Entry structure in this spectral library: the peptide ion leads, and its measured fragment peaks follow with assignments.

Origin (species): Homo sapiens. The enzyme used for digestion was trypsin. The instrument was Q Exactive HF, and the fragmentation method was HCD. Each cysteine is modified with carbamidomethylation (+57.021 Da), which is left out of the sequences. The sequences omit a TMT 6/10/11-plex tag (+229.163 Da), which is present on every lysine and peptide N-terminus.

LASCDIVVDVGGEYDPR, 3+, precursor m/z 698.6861
110.072 <1>  112.087 <2>(immonium R-NH3)  115.087 <2>  116.017 <1>  116.071 <2>
120.081 <2>  133.043 <2>(immonium C(cam))  136.076 <4>(immonium Y)  140.082 <4>  157.097 <1>(int. VG)
157.108 <1>(y1-H2O)  158.092 <3>(y1-NH3)  169.097 <2>  171.149 <3>(int. VV-CO)  175.119 <25>(y1)
185.056 <1>  185.092 <2>  187.108 <4>(int. VD-CO)  195.113 <2>  197.128 <1>
198.076 <1>  199.144 <2>(int. VV)  201.087 <1>  201.123 <2>  212.139 <2>
213.123 <2>  215.103 <3>(int. VD)  229.082 <1>  230.170 <9>(intact tag)  230.177 <2>
244.093 <2>(int. GGE)  251.165 <2>  254.161 <3>(y2-H2O)  255.145 <9>(y2-NH3)  272.088 <1>
272.172 <100>(y2)  276.065 <2>(int. CD)  276.671 <2>  314.171 <3>(int. VVD)  315.259 <2>(a1)
343.254 <7>(b1)  376.276 <4>  384.296 <2>  386.296 <1>(a2)  414.291 <10>(b2)
473.328 <1>(a3)  483.313 <2>(b3-H2O)  501.324 <7>(b3)  530.350 <2>  570.345 <4>
633.360 <1>(a4)  661.354 <4>(b4)  704.397 <3>  736.325 <2>(y6)  775.375 <1>
776.381 <83>(b5)  793.348 <5>(y7)  861.470 <3>(a6)  889.465 <23>(b6)  892.415 <2>(y8)
960.539 <1>(a7)  988.534 <5>(b7)  1007.442 <2>(y9)  1106.511 <1>(y10)  1202.629 <2>(b9)
ID confidence: high

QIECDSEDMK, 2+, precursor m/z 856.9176
110.072 <3>  133.043 <1>(immonium C(cam))  136.076 <1>  138.055 <1>  155.126 <2>
171.076 <2>  173.150 <14>  175.119 <3>  175.156 <3>  176.160 <6>
176.166 <2>  185.127 <4>  186.153 <9>  188.160 <7>  188.166 <1>
201.087 <2>  208.339 <6>  208.355 <1>  213.087 <1>  222.157 <1>
229.167 <4>  230.170 <100>(intact tag)  230.176 <8>  247.197 <8>  248.181 <3>
273.212 <3>  276.065 <2>(int. CD)  301.244 <2>  313.244 <2>  330.234 <23>(a1)
331.218 <7>  345.197 <3>  358.228 <51>(b1)  359.212 <12>  376.276 <25>(y1)
384.296 <2>  443.318 <5>(a2)  459.313 <7>  471.313 <15>(b2)  474.129 <2>
478.286 <3>  506.281 <7>  507.316 <39>(y2)  523.308 <3>  539.340 <2>
572.361 <4>(a3)  588.356 <3>  599.372 <2>  600.355 <14>(b3)  606.345 <4>
622.343 <8>(y3)  634.340 <12>  675.315 <4>  684.301 <1>  693.376 <4>
699.388 <2>  717.398 <7>  721.372 <7>  727.432 <2>  732.390 <3>(a4)
739.454 <3>  751.385 <4>(y4)  760.382 <4>(b4)  803.429 <2>  814.465 <2>
816.420 <2>  824.925 <3>  825.425 <15>  832.427 <1>  838.418 <15>(y5)
848.404 <2>(precursor-NH3²⁺)  875.413 <18>(b5)  929.478 <10>  933.451 <6>  953.445 <4>(y6)
962.445 <3>(b6)  975.423 <3>  1016.508 <5>  1062.499 <3>  1091.490 <3>(b7)
1113.475 <5>(y7)  1163.545 <2>  1189.495 <2>(b8-NH3)  1191.537 <3>  1206.515 <17>(b8)
1224.510 <3>(y8-H2O)  1242.517 <6>(y8)  1291.637 <3>  1337.559 <1>(b9)  1355.600 <5>(y9)
1483.661 <1>  1491.721 <1>  1492.718 <2>  1494.719 <1>  1495.722 <4>
1537.684 <2>  1540.693 <2>  1554.693 <2>  1555.698 <7>  1558.703 <7>
ID confidence: high

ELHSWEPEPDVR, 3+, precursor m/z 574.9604
110.072 <49>(immonium H)  112.087 <3>(immonium R-NH3)  115.050 <2>  115.087 <4>  116.071 <4>
120.081 <4>  132.081 <6>  136.076 <12>  142.098 <6>  158.092 <7>(y1-NH3)
159.092 <35>(immonium W)  167.104 <3>  170.060 <4>  175.119 <33>(y1)  179.093 <2>
181.097 <2>  183.092 <2>  185.092 <2>(int. PD-CO)  185.127 <5>  187.087 <4>
187.108 <2>  195.092 <2>  199.108 <12>(int. EP-CO)  209.092 <3>(int. EP-H2O)  209.332 <5>
211.087 <2>  213.087 <10>(int. PD)  225.098 <2>(int. HS)  227.102 <10>(int. EP)  230.170 <15>(intact tag)
230.177 <4>  238.097 <3>  239.150 <2>  246.124 <8>(int. SW-CO)  248.181 <2>
257.160 <8>(y2-NH3)  264.156 <6>  273.212 <2>  274.118 <4>(int. SW)  274.187 <100>(y2)
282.180 <2>  289.133 <2>  291.184 <27>  298.211 <3>  299.103 <2>
305.181 <18>(b3²⁺)  312.155 <5>(int. PDV)  324.119 <2>  325.695 <7>  331.217 <7>(a1)
334.700 <4>  339.692 <8>(b4-H2O²⁺)  345.196 <4>  348.697 <12>(b4²⁺)  356.193 <2>
358.235 <2>  359.212 <35>(b1)  368.203 <2>  376.275 <5>  418.735 <5>
426.235 <2>  427.740 <2>  432.733 <3>(b5-H2O²⁺)  439.182 <2>(int. PEPD)  440.249 <2>
444.302 <10>(a2)  463.308 <2>  469.240 <9>(y4-NH3)  471.294 <2>  472.297 <48>(b2)
486.267 <17>(y4)  497.271 <9>  517.245 <3>  532.327 <4>  562.340 <3>
572.278 <2>  581.361 <11>(a3)  588.325 <3>  609.355 <18>(b3)  615.309 <2>(y5)
631.814 <2>  633.370 <4>  659.393 <3>  660.335 <8>  664.315 <2>
668.393 <4>(a4)  671.362 <2>  678.378 <8>(b4-H2O)  689.373 <3>  696.387 <12>(b4)
712.362 <26>(y6)  773.418 <2>  790.420 <3>  800.405 <2>  805.420 <3>
818.415 <10>  823.394 <3>(y7-H2O)  841.406 <2>(y7)  854.470 <2>  949.455 <2>
ID confidence: high

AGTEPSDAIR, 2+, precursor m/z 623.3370
110.071 <13>  110.660 <3>  112.087 <7>(immonium R-NH3)  115.087 <7>  116.071 <8>
121.281 <2>  124.925 <3>  133.097 <2>  136.076 <2>  143.082 <2>
155.126 <2>  156.113 <5>  157.097 <4>(int. PS-CO)  157.133 <13>(int. AI-CO)  158.092 <22>(y1-NH3)
159.076 <5>(int. GT)  167.081 <3>(int. PS-H2O)  173.150 <4>  175.119 <94>(y1)  176.825 <2>
179.081 <2>  182.252 <2>  185.092 <3>(int. PS)  185.128 <9>(int. AI)  186.153 <10>
188.160 <2>  197.129 <3>  207.076 <3>  208.425 <9>  208.432 <17>
208.444 <2>  213.087 <2>  229.129 <3>  230.170 <68>(intact tag)  230.176 <11>
235.111 <6>  248.181 <7>  253.121 <4>  271.176 <17>(y2-NH3)  273.212 <20>(a1)
274.103 <3>(int. SDA)  282.108 <15>(int. PSD-H2O)  284.129 <2>  288.203 <20>(y2)  300.119 <30>(int. PSD)
301.206 <13>(b1)  303.659 <2>  304.367 <3>  324.203 <6>  342.213 <7>(y3-NH3)
343.161 <4>  345.197 <2>  358.228 <10>(b2)  359.240 <100>(y3)  371.156 <22>(int. PSDA)
376.275 <3>  411.151 <5>  415.250 <8>  420.371 <2>  431.281 <8>(a3)
441.265 <3>(b3-H2O)  456.244 <3>  457.240 <3>(y4-NH3)  459.276 <24>(b3)  462.290 <2>
474.267 <6>(y4)  482.187 <3>  484.240 <6>(int. PSDAI)  518.736 <2>  544.293 <4>
560.324 <23>(a4)  570.308 <5>(b4-H2O)  580.309 <8>  587.316 <3>  588.319 <70>(b4)
606.288 <6>  640.342 <5>(y6-H2O)  641.324 <11>(y6-NH3)  644.302 <2>  658.351 <52>(y6)
754.395 <3>(b6-H2O)  772.404 <7>(b6)  787.394 <4>(y7)  789.431 <3>  815.446 <2>
843.405 <3>  848.328 <12>  869.420 <6>(b7-H2O)  886.433 <2>  887.430 <67>(b7)
930.470 <3>(a8)  945.463 <16>(y9)  958.468 <16>(b8)  1016.501 <8>  1047.517 <4>
1070.518 <3>  1073.522 <16>  1087.538 <15>  1090.546 <5>  1091.544 <69>
ID confidence: high

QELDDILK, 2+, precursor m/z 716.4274
110.072 <3>  133.043 <5>  136.076 <84>  155.126 <4>  159.076 <3>
169.134 <6>  173.129 <3>  173.150 <12>  175.071 <3>  175.119 <13>
175.156 <2>  176.160 <4>  176.166 <2>  186.153 <9>  188.160 <5>
197.128 <6>  198.124 <3>  201.123 <4>  211.108 <3>  213.087 <4>
215.139 <6>  222.157 <3>  226.119 <67>  229.167 <4>  230.170 <100>(intact tag)
230.176 <10>  244.129 <47>  247.197 <5>  248.181 <3>  249.160 <9>
264.127 <2>  273.212 <3>  277.155 <5>  289.133 <4>  299.139 <12>
312.155 <16>  327.134 <7>  328.133 <3>  330.234 <14>(a1)  331.218 <3>
340.150 <6>  344.145 <3>(int. LDD)  345.197 <2>  358.228 <23>(b1)  359.212 <5>
364.187 <3>  375.272 <2>  376.276 <57>(y1)  379.198 <9>  383.229 <5>
384.297 <4>  392.163 <3>  405.228 <17>  407.193 <32>  411.224 <5>
429.338 <2>  444.266 <3>  448.686 <4>  456.684 <2>  459.276 <8>(a2)
463.308 <28>  472.298 <4>  473.188 <2>(int. ELDD)  473.328 <14>  487.271 <25>(b2)
489.360 <17>(y2)  543.335 <7>  572.361 <3>(a3)  574.341 <4>  592.351 <9>
600.356 <6>(b3)  601.338 <5>  602.444 <19>(y3)  603.375 <4>  648.370 <3>
649.372 <28>  656.422 <4>  657.423 <4>  672.377 <3>  696.345 <6>
699.351 <3>  707.917 <2>(precursor-NH3²⁺)  732.410 <5>  750.420 <33>  809.431 <3>
830.409 <55>(b5)  832.498 <7>(y5)  863.503 <11>  915.500 <3>(a6)  943.493 <13>(b6)
945.582 <7>(y6)  1026.567 <3>  1056.575 <6>(b7)  1074.623 <3>(y7)  1202.685 <3>
1259.711 <3>  1273.721 <4>  1274.721 <5>  1276.733 <3>  1277.729 <17>
ID confidence: high